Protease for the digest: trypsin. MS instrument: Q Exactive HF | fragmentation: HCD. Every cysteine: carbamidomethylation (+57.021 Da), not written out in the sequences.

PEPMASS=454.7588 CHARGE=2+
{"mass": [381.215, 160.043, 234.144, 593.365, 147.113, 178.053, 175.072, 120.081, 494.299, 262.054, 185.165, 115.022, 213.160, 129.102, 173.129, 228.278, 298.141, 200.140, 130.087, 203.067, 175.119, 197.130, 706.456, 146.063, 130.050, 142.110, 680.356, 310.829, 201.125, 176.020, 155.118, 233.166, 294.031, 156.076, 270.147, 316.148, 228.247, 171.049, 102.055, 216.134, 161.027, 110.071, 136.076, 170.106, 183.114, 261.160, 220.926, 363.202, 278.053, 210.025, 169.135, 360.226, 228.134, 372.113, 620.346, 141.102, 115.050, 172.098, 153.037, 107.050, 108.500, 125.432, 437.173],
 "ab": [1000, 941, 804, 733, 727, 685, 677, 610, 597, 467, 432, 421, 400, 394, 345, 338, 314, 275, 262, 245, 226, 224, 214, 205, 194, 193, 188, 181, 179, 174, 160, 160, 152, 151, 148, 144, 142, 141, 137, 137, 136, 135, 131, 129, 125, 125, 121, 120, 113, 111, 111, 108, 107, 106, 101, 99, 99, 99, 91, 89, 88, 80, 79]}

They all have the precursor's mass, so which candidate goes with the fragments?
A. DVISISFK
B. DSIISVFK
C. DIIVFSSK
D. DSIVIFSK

D fits best. Ion matches (b and y): 3 for A, 5 for B, 2 for C and 8 for D.

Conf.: secure
Matched peaks: 120.081 imm. F, 129.102 y1-H2O, 130.087 y1-NH3, 147.113 y1, 175.072 a2, 203.067 b2, 216.134 y2-H2O, 234.144 y2, 298.141 b3-H2O, 316.148 b3, 360.226 internal-VIF, 363.202 y3-H2O, 381.215 y3, 494.299 y4, 593.365 y5, 706.456 y6